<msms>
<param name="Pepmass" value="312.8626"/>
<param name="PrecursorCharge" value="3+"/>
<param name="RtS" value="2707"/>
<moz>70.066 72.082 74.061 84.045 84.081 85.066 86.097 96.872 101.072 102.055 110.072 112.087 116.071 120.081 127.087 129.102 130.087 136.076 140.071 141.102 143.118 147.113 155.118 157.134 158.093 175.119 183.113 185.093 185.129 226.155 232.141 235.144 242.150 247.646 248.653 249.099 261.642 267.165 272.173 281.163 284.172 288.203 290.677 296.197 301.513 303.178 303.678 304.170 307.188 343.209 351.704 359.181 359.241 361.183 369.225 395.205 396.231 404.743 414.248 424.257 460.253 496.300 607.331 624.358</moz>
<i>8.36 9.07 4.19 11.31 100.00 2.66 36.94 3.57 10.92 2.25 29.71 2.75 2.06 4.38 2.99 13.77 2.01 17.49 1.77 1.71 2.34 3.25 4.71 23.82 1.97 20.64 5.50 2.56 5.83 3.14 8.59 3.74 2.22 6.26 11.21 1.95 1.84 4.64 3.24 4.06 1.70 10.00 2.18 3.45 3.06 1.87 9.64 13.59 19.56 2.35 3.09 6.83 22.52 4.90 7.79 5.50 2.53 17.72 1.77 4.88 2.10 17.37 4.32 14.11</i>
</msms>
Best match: KAIQHALR
Confidence: 99%
Elemental formula: C41H73N15O10; Matched intensity: 71%; Neutral mass: 935.566 Da; Order not shown by the fragments: none
Marked peaks:
mz,ion
84.045,imm. Q-NH3
84.081,imm. K-NH3
86.097,imm. L/I
101.072,imm. Q
110.072,imm. H
112.087,imm. R-NH3
157.134,int AI-CO
158.093,y1-NH3
175.119,y1
183.113,b2-NH3
185.129,int AI
242.150,int IQ
248.653,y4++
281.163,b5-NH3++
288.203,y2
296.197,b3-NH3
304.170,y5-NH3++
307.188,precursor-NH3+++
359.241,y3
369.225,y6++
396.231,y7-NH3++
404.743,y7++
424.257,b4-NH3
496.300,y4
607.331,y5-NH3
624.358,y5

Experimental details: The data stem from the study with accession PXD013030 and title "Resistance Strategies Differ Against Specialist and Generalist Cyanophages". Sample details: organism: Synechococcus; treatment: cyanophage infection. Proteolysis was carried out with trypsin. Note that the data were acquired on Q Exactive with HCD fragmentation.